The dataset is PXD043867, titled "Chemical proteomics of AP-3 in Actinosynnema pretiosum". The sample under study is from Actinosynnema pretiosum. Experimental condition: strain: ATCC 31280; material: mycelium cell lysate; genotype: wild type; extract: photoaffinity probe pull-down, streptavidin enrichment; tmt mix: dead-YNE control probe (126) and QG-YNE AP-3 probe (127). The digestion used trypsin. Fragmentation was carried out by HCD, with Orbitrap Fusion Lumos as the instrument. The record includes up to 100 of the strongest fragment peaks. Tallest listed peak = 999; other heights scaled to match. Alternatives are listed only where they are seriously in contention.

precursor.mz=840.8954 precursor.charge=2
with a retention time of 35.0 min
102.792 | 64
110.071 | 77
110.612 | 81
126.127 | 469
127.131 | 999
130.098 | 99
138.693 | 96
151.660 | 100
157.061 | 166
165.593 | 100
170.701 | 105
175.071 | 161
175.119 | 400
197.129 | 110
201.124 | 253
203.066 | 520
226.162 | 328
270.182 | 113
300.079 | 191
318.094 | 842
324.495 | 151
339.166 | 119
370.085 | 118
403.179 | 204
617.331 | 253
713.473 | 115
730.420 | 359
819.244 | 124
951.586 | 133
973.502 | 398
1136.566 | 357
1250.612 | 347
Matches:
- SDDLNYNELNNTIR: 99%
Modifications: none
Formula: C69H109N21O28
Monoisotopic mass: 1679.7751 Da
Error: +0.7 ppm
Explained intensity: 48%
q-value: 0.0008
Source protein: Coproheme decarboxylase (chdC, A0AA45LCK9)
Observed mass: 1679.776 Da
Order not fixed by the main ion series: S1-D2, N7-E8, N10-I13
Peak identities: 175.119 [y(1)], 617.331 [y(5)], 730.420 [y(6)], 973.502 [y(8)], 1136.566 [y(9)], 1250.612 [y(10)], 203.066 [b(2)], 318.094 [b(3)], 300.079 [b(3)-H2O], 175.071 [a(2)]